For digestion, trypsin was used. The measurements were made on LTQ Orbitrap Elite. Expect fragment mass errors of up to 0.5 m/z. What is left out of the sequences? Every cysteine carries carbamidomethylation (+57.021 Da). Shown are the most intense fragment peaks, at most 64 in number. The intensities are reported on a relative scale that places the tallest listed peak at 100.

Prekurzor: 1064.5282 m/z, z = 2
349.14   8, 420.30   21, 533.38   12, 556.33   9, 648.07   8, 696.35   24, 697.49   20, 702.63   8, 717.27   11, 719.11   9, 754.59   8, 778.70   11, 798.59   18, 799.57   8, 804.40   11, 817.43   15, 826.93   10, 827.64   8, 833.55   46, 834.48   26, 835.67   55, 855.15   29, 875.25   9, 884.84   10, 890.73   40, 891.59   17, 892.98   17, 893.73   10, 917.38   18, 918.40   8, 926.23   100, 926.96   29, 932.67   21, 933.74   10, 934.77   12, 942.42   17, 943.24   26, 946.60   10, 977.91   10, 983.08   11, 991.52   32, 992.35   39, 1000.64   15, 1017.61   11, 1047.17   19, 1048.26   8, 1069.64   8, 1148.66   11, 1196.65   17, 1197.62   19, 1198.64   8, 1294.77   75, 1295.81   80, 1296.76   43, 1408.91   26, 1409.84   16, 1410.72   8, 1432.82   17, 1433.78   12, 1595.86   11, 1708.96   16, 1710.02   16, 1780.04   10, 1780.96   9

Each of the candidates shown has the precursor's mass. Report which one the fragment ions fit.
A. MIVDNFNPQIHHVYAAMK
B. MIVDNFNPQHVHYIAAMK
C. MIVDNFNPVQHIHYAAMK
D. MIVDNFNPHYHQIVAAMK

Choice B (MIVDNFNPQHVHYIAAMK). Series b and y, matched ions: 18 for A, 27 for B, 19 for C and 17 for D.

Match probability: 99%
Peak labels: 349.14 y3, 420.30 y4, 533.38 y5, 556.33 b5-NH3, 648.07 y11²⁺, 696.35 y6, 778.70 y13²⁺, 798.59 b13²⁺, 817.43 b7-NH3, 833.55 y7, 835.67 y14²⁺, 855.15 b14²⁺, 890.73 b15²⁺, 892.98 y15²⁺, 926.23 b16²⁺, 932.67 y8, 933.74 y8 M+1, 991.52 b17²⁺, 1069.64 y9, 1196.65 b10, 1197.62 y10, 1198.64 y10 M+1, 1294.77 y11, 1295.81 b11, 1296.76 b11 M+1, 1408.91 y12, 1409.84 y12 M+1, 1432.82 b12, 1433.78 b12 M+1, 1595.86 b13, 1708.96 b14, 1710.02 b14 M+1, 1780.04 b15, 1780.96 b15 M+1